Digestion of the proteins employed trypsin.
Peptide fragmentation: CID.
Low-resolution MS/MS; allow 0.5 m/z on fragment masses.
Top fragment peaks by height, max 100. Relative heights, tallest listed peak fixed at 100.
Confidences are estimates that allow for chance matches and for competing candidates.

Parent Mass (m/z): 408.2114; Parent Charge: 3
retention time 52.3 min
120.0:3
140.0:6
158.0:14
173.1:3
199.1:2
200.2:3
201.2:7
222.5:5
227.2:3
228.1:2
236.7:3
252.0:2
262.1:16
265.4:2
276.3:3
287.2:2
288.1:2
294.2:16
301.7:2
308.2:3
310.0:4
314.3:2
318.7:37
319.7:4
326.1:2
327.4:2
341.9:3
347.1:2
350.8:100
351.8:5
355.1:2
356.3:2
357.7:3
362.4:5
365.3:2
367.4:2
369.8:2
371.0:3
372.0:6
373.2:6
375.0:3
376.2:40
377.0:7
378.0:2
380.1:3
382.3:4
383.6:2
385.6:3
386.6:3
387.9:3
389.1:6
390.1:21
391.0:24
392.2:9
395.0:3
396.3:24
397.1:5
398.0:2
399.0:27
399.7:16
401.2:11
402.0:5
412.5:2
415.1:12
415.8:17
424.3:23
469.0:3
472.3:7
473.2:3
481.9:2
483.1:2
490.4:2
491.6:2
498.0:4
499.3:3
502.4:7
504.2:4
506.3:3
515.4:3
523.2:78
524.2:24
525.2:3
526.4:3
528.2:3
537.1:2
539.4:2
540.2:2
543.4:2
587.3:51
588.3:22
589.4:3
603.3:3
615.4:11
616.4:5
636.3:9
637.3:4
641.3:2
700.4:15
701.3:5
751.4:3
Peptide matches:
* RAPFDLFDNK - 0.98
Elemental formula: C56H83N15O16
Calculated monoisotopic mass: 1221.6142 Da
Precursor error: -1.5 ppm
Intensity explained: 55%
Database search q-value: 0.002
Measured neutral mass: 1221.612 Da
Order not fixed by the main ion series: R1-F4, D8-K10
Peaks accounted for:
- 120.0: immonium F
- 262.1: y4(2+)
- 294.2: b5(2+)
- 318.7: y5(2+)
- 350.8: b6(2+)
- 376.2: y3
- 377.0: y3 13C
- 415.1: b7-18(2+)
- 424.3: b7(2+)
- 472.3: b4
- 473.2: b4 13C
- 523.2: y4
- 524.2: y4 13C
- 587.3: b5
- 588.3: b5 13C
- 636.3: y5
- 637.3: y5 13C
- 700.4: b6
- 701.3: b6 13C
- 751.4: y6